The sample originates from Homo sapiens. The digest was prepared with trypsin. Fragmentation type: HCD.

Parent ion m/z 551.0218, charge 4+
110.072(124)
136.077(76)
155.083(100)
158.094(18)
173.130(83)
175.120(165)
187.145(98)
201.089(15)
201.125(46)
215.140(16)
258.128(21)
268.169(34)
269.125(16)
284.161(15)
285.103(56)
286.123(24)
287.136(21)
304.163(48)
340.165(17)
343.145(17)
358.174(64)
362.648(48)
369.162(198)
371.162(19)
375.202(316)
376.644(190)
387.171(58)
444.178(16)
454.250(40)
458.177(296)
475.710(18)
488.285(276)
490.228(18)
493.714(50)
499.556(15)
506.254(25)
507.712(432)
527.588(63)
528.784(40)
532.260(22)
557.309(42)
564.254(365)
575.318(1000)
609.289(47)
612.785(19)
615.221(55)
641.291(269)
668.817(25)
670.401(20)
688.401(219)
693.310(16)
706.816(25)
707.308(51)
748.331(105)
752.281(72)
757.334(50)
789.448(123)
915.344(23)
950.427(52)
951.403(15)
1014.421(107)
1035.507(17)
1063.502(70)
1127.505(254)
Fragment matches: 175.120 = y1 +R, 304.163 = y2 +E, 375.202 = y3 +A, 488.285 = y4 +L, 575.318 = y5 +S, 688.401 = y6 +L, 789.448 = y7 +T, 285.103 = b2 +HM(+15.99), 615.221 = b6, 752.281 = b7 +H, 376.644 = b7(2+), 915.344 = b8 +Y, 458.177 = b8(2+), 1014.421 = b9 +V, 507.712 = b9(2+), 1127.505 = b10 +L, 564.254 = b10(2+), 612.785 = b11(2+) +P, 641.291 = b12(2+) +G, 706.816 = b13(2+) +M, 757.334 = b14(2+) +T, 158.094 = y1-17, 287.136 = y2-17, 358.174 = y3-17, 557.309 = y5-18, 528.784 = y10-18(2+), 1063.502 = b10-64, 748.331 = b14-18(2+), 155.083 = int PG, 173.130 = int LS-28, 187.145 = int TL-28, 201.089 = int AE, 201.125 = int LS, 215.140 = int TL, 268.169 = int LPG, 286.123 = int PGM, 387.171 = int PGMT, 110.072 = imm. H, 136.077 = imm. Y
Suggested sequence: HM(+15.99)GASDHYVLPGMTLSLAER, 99%
Mods: oxidation on M2
Formula: C94H149N27O30S2
Explained intensity: 86%
Backbone bonds with an ion: 15 of 19
From protein: N-acetylaspartate synthetase (NAT8L, Q8N9F0)
Residues: 266-285
Neutral mass: 2200.058 Da
Order not shown by the fragments: H1-M2, G3-D6